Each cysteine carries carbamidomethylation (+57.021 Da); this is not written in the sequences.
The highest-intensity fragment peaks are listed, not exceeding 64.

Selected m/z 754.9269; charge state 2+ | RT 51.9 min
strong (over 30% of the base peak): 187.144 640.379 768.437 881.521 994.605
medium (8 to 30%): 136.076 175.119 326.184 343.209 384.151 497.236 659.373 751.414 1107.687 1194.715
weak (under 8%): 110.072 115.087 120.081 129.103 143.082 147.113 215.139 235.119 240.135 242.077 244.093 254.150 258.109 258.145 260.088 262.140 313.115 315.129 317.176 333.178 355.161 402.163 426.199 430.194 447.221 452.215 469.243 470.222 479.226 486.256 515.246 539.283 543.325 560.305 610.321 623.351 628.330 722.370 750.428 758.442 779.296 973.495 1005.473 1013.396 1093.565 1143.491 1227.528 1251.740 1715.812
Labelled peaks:
ion	m/z
y1	175.119
y3	343.209
y5	543.325
y6	640.379
y7	768.437
y8	881.521
y9	994.605
y10	1107.687
y11	1194.715
y12	1251.740
b2	143.082
b3	258.109
b4	315.129
b5	402.163
b6	515.246
b7	628.330
y3-17	326.184
y6-17	623.351
y7-18	750.428
y7-17	751.414
b5-18	384.151
b6-18	497.236
b7-18	610.321
a2	115.087
internal-GSI-18	240.135
internal-N[Deamidated]GS-18	242.077
internal-AN[Deamidated]G	244.093
internal-GSI	258.145
internal-N[Deamidated]GS	260.088
Best match: AAN[Deamidated]GSILIQPSIPAR
Assignment confidence: confident, 99%
Calculated mass: 1507.8358 Da; Intensity explained: 71%; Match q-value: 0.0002; Source protein: Glycosyl hydrolase family 38 N-terminal domain protein (TPHV1_50138, A0A0B7GWH8); Position in protein: 658-672; Residues whose order the peaks leave open: S11-I12, P13-A14

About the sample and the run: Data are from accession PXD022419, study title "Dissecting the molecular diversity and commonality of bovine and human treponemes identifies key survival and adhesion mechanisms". Sample conditions: organism: Treponema phagedenis; material: cell pellet. Cleaved with trypsin. The mass spectrometer was Q Exactive.